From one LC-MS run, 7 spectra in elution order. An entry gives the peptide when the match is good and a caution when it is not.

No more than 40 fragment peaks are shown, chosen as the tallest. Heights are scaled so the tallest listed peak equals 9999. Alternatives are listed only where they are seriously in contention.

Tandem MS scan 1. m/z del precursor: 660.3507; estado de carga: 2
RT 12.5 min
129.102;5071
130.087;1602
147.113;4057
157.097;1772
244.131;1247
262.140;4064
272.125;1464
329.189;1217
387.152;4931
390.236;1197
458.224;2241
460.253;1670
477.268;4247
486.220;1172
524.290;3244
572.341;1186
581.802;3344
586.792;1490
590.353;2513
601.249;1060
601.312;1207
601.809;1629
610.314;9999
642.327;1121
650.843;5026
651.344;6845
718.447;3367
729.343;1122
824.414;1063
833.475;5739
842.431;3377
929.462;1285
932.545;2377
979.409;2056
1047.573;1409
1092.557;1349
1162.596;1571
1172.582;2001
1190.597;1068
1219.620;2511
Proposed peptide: QVSYAHLKSMR 60%; other 40%
Marked peaks: 651.344 -> parent-H2O 2+, 1092.557 -> y(9)

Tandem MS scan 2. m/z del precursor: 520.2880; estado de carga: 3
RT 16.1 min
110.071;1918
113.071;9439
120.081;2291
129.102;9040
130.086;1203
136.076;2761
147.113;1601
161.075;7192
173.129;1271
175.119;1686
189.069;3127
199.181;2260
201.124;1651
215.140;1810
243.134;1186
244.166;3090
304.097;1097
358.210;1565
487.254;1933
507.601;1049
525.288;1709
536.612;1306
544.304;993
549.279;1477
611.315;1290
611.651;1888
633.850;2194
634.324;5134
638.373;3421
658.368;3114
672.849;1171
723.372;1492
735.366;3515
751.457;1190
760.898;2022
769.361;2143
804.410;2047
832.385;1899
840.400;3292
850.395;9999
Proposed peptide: DKDIAQHIINVHR 90%
Mass error: +2.9 ppm
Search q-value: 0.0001
Source protein: DNA replication protein MCM family putative (MMP0030, Q6M187)
Protein positions: 466-478
Marked peaks: 110.071 -> imm H, 175.119 -> y(1), 525.288 -> y(4), 544.304 -> y(9) 2+, 638.373 -> y(5), 658.368 -> y(11) 2+, 751.457 -> y(6)
Likely interfering peptide: GMDTFENPK (2+), giving 147.113 -> y(1), 189.069 -> b(2), 244.166 -> y(2), 304.097 -> b(3), 358.210 -> y(3), 487.254 -> y(4), 735.366 -> y(6), 850.395 -> y(7)

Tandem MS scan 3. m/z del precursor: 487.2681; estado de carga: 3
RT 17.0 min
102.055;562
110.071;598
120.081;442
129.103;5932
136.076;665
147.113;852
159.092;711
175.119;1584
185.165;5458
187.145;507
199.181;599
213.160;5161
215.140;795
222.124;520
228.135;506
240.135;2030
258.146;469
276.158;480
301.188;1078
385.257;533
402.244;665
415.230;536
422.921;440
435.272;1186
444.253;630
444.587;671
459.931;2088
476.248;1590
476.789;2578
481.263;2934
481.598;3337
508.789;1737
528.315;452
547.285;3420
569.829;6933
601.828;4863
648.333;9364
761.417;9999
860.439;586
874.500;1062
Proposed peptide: EKWM(+15.99)NTIRPLR 90%
Mass error: +4.0 ppm
Marked peaks: 102.055 -> a(1), 159.092 -> imm W, 175.119 -> y(1), 240.135 -> b(2)-H2O, 258.146 -> b(2), 385.257 -> y(3), 435.272 -> y(7) 2+, 444.253 -> y(10) 3+, 444.587 -> y(10) 3+ isotope, 476.789 -> y(8)-CH4SO 2+, 481.263 -> parent-H2O 3+, 481.598 -> parent-H2O 3+ isotope, 508.789 -> y(8) 2+, 569.829 -> y(9)-CH4SO 2+, 601.828 -> y(9) 2+
Likely interfering peptide: VLITAATER (2+), giving 213.160 -> b(2), 476.248 -> y(4), 547.285 -> y(5), 648.333 -> y(6), 761.417 -> y(7), 874.500 -> y(8)

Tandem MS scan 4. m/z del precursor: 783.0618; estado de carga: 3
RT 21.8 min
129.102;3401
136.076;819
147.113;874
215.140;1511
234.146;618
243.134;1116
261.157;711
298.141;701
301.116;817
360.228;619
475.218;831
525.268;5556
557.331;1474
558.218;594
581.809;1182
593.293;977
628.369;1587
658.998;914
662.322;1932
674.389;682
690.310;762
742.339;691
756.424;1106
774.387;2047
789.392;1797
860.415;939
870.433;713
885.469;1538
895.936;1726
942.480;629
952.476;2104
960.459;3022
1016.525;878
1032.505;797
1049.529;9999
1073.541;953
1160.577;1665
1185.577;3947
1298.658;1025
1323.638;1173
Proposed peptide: DSIKIAGAEGQDIPYDKADVNK 90%
Mass error: -2.9 ppm
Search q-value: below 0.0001
Source protein: Rhodopsin-like GPCR superfamily:Beta-lactamase-like (MMP0431, Q6M041)
Protein positions: 93-114
Marked peaks: 129.102 -> y(1)-H2O, 136.076 -> imm Y, 147.113 -> y(1), 261.157 -> y(2), 298.141 -> b(3)-H2O, 301.116 -> internal GQD, 360.228 -> y(3), 525.268 -> y(9) 2+, 557.331 -> b(5), 581.809 -> y(10) 2+, 593.293 -> b(12) 2+, 628.369 -> b(6), 674.389 -> y(6), 690.310 -> internal PYDKAD, 756.424 -> b(8), 860.415 -> y(16) 2+, 885.469 -> b(9), 895.936 -> y(17) 2+, 952.476 -> y(8), 1016.525 -> y(19) 2+, 1032.505 -> y(9)-NH3, 1049.529 -> y(9), 1185.577 -> b(12), 1298.658 -> b(13)

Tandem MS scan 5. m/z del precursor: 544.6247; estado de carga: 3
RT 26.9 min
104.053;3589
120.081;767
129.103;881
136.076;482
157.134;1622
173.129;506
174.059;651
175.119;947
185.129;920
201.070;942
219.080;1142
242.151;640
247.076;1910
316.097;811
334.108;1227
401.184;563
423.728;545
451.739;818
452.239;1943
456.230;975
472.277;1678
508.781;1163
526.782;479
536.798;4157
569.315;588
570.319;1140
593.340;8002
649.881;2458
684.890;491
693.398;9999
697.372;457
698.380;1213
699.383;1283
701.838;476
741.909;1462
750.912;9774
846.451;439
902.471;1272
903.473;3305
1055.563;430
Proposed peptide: MDSLLELNRVNTAR 99%
Mass error: +3.8 ppm
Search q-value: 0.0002
Source protein: UPF0425 pyridoxal phosphate-dependent protein MMP0002 (MMP0002, Q6M1B4)
Protein positions: 1-14
Marked peaks: 104.053 -> imm M, 175.119 -> y(1), 219.080 -> a(2), 247.076 -> b(2), 316.097 -> b(3)-H2O, 334.108 -> b(3), 472.277 -> y(8) 2+, 536.798 -> y(9) 2+, 593.340 -> y(10) 2+, 649.881 -> y(11) 2+, 684.890 -> y(12)-NH3 2+, 693.398 -> y(12) 2+, 741.909 -> y(13)-H2O 2+, 750.912 -> y(13) 2+, 1055.563 -> y(9)-NH3

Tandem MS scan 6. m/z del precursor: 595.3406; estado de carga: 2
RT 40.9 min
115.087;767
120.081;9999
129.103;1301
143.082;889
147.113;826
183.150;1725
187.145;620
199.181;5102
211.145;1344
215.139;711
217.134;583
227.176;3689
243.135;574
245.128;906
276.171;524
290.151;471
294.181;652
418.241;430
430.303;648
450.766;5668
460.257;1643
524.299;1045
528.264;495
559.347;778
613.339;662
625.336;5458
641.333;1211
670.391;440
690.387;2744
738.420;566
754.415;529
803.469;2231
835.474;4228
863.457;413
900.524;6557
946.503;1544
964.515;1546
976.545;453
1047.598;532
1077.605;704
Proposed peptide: AAFPLMEGLIK 99%
Mass error: +7.5 ppm
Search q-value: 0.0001
Source protein: Uracil phosphoribosyltransferase (upp, Q6LZE9)
Protein positions: 88-98
Marked peaks: 115.087 -> a(2), 120.081 -> imm F, 129.103 -> y(1)-H2O, 143.082 -> b(2), 147.113 -> y(1), 183.150 -> internal PL-CO, 199.181 -> internal LI-CO, 211.145 -> internal PL, 217.134 -> internal FP-CO, 227.176 -> internal LI, 245.128 -> internal FP, 290.151 -> b(3), 430.303 -> y(4), 450.766 -> y(8) 2+, 524.299 -> y(9) 2+, 559.347 -> y(5), 641.333 -> internal PLMEGL, 690.387 -> y(6), 803.469 -> y(7), 900.524 -> y(8), 1047.598 -> y(9)

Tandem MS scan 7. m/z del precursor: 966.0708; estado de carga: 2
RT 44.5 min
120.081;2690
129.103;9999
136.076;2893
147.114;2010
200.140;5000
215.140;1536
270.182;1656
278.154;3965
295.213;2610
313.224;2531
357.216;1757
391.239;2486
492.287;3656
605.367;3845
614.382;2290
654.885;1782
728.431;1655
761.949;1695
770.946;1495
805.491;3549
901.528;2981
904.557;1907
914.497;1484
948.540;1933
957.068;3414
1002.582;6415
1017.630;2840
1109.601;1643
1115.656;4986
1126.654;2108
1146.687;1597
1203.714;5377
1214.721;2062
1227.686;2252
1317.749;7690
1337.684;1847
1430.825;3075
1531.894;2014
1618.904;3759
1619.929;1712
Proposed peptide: AKLSTLNGELVTVLTIMK 99%
Mass error: +5.1 ppm
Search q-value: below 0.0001
Source protein: Argininosuccinate lyase (argH, O74026)
Protein positions: 294-311
Marked peaks: 129.103 -> y(1)-H2O, 147.114 -> y(1), 200.140 -> b(2), 215.140 -> internal TL, 278.154 -> y(2), 295.213 -> b(3)-H2O, 313.224 -> b(3), 391.239 -> y(3), 492.287 -> y(4), 605.367 -> y(5), 614.382 -> b(6), 654.885 -> b(13)-H2O 2+, 728.431 -> b(7), 761.949 -> b(15)-H2O 2+, 770.946 -> b(15) 2+, 805.491 -> y(7), 904.557 -> y(8), 914.497 -> b(9), 957.068 -> parent-H2O 2+, 1017.630 -> y(9), 1109.601 -> b(11)-NH3, 1126.654 -> b(11), 1146.687 -> y(10), 1203.714 -> y(11), 1227.686 -> b(12), 1317.749 -> y(12), 1430.825 -> y(13), 1531.894 -> y(14), 1618.904 -> y(15)
Likely interfering peptide: VPAKDQLELDIDPSYVITGNFPVVIR (3+), giving 901.528 -> y(8), 1002.582 -> y(9), 1115.656 -> y(10), 1214.721 -> y(11)

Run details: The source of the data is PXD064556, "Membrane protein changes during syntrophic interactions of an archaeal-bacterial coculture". Species listed for the study: Nitratidesulfovibrio vulgaris str. Hildenborough and Methanococcus maripaludis S2. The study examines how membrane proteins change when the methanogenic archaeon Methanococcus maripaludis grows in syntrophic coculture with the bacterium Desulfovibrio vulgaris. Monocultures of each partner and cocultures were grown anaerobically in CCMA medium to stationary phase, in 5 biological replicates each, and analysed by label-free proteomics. Sample details: treatment: monoculture; material: whole cells; medium: CCMA medium, anaerobic, 37 °C; time: stationary phase. Protease used: trypsin. Mass spectrometer: Orbitrap Exploris 480. Fragmentation method: HCD.